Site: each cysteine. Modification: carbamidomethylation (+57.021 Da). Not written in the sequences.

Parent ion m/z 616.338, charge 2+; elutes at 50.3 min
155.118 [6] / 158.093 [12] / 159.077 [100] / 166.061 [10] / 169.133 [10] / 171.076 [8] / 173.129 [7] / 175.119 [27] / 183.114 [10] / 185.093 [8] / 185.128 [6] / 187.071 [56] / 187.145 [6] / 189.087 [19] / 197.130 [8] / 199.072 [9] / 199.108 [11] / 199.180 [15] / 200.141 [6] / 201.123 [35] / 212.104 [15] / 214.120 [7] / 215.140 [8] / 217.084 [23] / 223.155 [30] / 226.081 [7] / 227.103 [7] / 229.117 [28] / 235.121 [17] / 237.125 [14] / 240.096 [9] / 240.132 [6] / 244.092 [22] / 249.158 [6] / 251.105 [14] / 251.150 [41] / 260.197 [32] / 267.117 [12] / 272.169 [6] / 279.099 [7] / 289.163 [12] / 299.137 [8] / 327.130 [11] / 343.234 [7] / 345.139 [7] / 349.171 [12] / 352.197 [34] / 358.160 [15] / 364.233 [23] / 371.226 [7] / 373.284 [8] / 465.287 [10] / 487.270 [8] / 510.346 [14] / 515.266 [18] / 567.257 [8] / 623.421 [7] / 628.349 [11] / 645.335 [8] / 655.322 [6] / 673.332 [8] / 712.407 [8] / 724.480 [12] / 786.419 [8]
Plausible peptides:
  DAGTYTLHIIK | confident, 99%
Modified residues: none
Matched intensity: 35%
Species: Homo sapiens
Order not shown by the fragments: D1-A2, I10-K11
Explained peaks: 159.077 [a2], 187.071 [b2], 352.197 [int. TLH], 260.197 [y2], 364.233 [int. LHI], 244.092 [b3], 510.346 [y4], 724.480 [y6], 327.130 [b4-H2O], 373.284 [y3], 345.139 [b4], 623.421 [y5], 226.081 [b3-H2O]

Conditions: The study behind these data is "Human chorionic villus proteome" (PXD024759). Source species: Homo sapiens. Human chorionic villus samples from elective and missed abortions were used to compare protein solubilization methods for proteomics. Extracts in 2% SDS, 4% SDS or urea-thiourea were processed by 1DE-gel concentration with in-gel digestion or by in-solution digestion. Conditions of this sample: material: chorionic villus. Proteolysis: trypsin. Which instrument? Q Exactive.